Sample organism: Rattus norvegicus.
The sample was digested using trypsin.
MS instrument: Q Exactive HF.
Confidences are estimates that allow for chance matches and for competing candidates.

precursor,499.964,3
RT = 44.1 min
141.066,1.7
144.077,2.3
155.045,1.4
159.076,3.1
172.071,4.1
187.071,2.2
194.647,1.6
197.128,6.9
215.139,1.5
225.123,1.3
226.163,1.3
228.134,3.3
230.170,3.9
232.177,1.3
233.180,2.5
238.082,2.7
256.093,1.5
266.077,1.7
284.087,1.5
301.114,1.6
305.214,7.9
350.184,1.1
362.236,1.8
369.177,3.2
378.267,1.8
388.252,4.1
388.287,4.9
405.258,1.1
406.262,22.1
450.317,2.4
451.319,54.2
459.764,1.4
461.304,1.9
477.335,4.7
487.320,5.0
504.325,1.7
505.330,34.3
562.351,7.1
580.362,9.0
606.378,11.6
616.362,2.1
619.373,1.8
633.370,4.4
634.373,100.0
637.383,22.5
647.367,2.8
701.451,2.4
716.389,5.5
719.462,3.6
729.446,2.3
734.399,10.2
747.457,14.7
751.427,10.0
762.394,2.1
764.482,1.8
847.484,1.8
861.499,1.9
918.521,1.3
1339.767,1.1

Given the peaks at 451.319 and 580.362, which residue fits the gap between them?
The residue matching the gap of 129.043 is glutamate (E), residue mass 129.043.

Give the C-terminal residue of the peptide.
K = lysine.

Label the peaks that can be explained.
{"y1": 451.32, "y1^2": 226.16, "y2": 580.36, "y3": 637.38, "y4": 751.43, "b1": 406.26, "b2": 505.33, "b3": 634.37, "b4": 747.46, "b5": 861.50, "b6": 918.52, "y2-H2O": 562.35, "y3-H2O": 619.37, "y4-NH3": 734.40, "y5-NH3": 847.48, "b2-H2O": 487.32, "b3-H2O": 616.36, "b4-H2O": 729.45, "a1": 378.27, "a2": 477.34, "a3": 606.38, "a4": 719.46, "internal-NG-CO": 144.08, "internal-GE-CO": 159.08, "internal-NG": 172.07, "internal-GE": 187.07, "internal-IN": 228.13, "internal-NGE": 301.11, "cleaved tag": 305.21}

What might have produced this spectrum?
[+304.2071]-TVEINGEK[+304.2071]
Probability: 0.99

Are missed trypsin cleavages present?
No missed cleavages.

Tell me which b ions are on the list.
b1, b2, b3, b4, b5 and b6.

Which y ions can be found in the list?
y1, y2, y3 and y4.

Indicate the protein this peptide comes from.
Ras-related protein Rab-35 (Rab35, Q5U316), residues 49 to 56; the same sequence is also encoded elsewhere (other genes: 1).